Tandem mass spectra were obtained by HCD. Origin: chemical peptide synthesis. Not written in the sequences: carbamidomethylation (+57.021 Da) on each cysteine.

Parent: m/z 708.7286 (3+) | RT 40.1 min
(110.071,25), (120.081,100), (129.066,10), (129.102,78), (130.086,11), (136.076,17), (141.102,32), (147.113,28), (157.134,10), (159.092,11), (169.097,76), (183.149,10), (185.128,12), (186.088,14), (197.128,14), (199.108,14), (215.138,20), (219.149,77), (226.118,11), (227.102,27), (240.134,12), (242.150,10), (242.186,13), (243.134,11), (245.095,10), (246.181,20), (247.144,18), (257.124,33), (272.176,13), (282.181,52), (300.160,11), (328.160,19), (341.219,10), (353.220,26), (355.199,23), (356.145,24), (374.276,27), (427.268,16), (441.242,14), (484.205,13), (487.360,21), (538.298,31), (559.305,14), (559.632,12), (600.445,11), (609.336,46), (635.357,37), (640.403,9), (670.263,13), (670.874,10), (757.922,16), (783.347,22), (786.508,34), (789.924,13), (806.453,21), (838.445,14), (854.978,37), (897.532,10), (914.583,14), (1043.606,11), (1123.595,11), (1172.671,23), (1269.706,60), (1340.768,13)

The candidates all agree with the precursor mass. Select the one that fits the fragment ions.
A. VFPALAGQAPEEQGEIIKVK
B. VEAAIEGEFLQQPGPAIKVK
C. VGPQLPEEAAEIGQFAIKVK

Option A. Counting the matched b and y ions gives 11 for A, 5 for B and 4 for C.

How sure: very high, 99%
Fragment assignments:
imm. F 120.081
y1-H2O 129.102
y1-NH3 130.086
y1 147.113
a2 219.149
int. LAG 242.150
y2 246.181
b2 247.144
int. AGQ 257.124
int. PAL 282.181
int. AGQA 328.160
int. PALA 353.220
int. PEE 356.145
y3 374.276
int. PEEQ 484.205
y4 487.360
int. PALAGQ 538.298
y5 600.445
y11++ 635.357
y12++ 670.874
y7 786.508
y15-H2O++ 789.924
b9-NH3 838.445
y9 1043.606
y11 1269.706